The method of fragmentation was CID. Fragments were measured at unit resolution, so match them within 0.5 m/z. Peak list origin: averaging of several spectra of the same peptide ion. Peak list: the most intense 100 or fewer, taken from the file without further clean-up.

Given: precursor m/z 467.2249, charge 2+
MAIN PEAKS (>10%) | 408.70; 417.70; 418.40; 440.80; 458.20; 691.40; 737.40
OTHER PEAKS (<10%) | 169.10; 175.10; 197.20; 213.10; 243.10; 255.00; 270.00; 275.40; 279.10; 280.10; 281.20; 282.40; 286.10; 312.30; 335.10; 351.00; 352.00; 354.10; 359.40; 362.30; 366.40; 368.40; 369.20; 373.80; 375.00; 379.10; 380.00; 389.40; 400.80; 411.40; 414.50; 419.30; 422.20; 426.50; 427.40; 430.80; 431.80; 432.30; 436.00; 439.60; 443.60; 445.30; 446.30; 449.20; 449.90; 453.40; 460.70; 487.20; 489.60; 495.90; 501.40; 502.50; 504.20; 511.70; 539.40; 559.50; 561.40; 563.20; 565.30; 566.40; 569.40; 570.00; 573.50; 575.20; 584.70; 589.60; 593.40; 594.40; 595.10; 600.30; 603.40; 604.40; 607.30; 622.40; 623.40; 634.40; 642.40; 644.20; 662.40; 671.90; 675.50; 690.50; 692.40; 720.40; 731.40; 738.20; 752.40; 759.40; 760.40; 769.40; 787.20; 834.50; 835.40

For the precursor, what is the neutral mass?
First m/z − 1.00728, then × 2: 932.435 Da.

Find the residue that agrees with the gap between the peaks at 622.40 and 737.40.
With a residue mass of 115.03, aspartate (D) matches the gap of 115.00.

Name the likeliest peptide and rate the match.
VPDGFQDR
Conf.: almost certain

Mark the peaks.
  175.10 y(1)
  197.20 b(2)
  312.30 b(3)
  408.70 y(7)-H2O++
  417.70 y(7)++
  418.40 y(3)
  419.30 y(3) 13C
  458.20 p-H2O++
  622.40 y(5)
  623.40 y(5) 13C
  731.40 a(7)
  737.40 y(6)
  759.40 b(7)
  834.50 y(7)
  835.40 y(7) 13C